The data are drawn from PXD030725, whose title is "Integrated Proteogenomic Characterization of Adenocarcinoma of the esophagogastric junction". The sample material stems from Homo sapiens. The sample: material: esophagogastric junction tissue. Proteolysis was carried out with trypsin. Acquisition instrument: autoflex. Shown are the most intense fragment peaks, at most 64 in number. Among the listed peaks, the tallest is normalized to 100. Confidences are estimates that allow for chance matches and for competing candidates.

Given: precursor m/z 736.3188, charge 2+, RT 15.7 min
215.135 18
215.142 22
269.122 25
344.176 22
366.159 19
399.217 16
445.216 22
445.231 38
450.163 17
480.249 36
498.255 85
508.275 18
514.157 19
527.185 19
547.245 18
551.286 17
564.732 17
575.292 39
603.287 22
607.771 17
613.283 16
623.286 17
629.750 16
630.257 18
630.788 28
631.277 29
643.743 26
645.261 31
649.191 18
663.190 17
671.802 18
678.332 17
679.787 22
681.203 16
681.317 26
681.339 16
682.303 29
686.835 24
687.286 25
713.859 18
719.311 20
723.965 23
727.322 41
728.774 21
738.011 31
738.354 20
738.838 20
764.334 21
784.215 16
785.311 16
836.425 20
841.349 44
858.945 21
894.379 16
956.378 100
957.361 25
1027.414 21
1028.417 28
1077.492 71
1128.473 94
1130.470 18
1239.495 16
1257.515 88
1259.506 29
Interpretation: TLETAN[Deamidated]C[Carbamidomethyl]MSSQTK [99%]
PTMs: deamidation on N6 and carbamidomethylation on C7; Formula: C57H98N16O25S2; Theoretical neutral mass: 1470.6330 Da; Mass error: -6.8 ppm; Intensity explained: 36%; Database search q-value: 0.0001; Source protein: Carnitine O-palmitoyltransferase 1, liver isoform (CPT1A, P50416); Protein positions: 90-102; Protein's organism: Homo sapiens
Explained peaks: y6 = 681.317; y7 = 841.349; y8 = 956.378; y9 = 1027.414; y10 = 1128.473; y10 2+ = 564.732; y11 = 1257.515; b2 = 215.142; b3 = 344.176; b4 = 445.231; y11-H2O = 1239.495; b5-H2O = 498.255; b6-H2O = 613.283; precursor-H2O 2+ = 727.322